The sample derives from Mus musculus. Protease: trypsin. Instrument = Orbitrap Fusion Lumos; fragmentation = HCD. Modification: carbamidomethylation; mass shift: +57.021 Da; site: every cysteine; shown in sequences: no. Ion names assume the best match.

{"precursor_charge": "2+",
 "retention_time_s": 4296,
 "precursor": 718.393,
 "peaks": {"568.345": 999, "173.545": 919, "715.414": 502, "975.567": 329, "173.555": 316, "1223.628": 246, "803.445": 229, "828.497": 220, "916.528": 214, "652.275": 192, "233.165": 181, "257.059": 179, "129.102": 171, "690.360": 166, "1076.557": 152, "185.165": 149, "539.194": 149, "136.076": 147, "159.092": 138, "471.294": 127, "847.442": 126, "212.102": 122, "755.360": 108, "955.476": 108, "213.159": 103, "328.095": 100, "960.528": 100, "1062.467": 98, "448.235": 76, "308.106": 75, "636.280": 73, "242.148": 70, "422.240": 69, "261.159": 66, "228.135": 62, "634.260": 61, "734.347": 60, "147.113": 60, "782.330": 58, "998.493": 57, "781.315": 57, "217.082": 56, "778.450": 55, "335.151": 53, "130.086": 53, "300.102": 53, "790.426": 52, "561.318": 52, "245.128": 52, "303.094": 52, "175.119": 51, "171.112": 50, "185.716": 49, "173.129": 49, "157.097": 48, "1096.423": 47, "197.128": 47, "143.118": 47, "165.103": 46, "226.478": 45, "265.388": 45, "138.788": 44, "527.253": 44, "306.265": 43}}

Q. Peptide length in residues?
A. The peptide has 11 residues.

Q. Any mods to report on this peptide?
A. No modification to report.

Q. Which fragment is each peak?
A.
175.12  y1+ +R
335.15  y2+ +C
448.24  y3+ +L
561.32  y4+ +L
690.36  y5+ +E
803.45  y6+ +L
916.53  y7+ +L
1076.56  y8+ +C
1223.63  y9+ +F
213.16  b2+ +LV
185.17  a2+

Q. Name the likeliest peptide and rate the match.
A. LVFCLLELLCR
Est. probability: 99%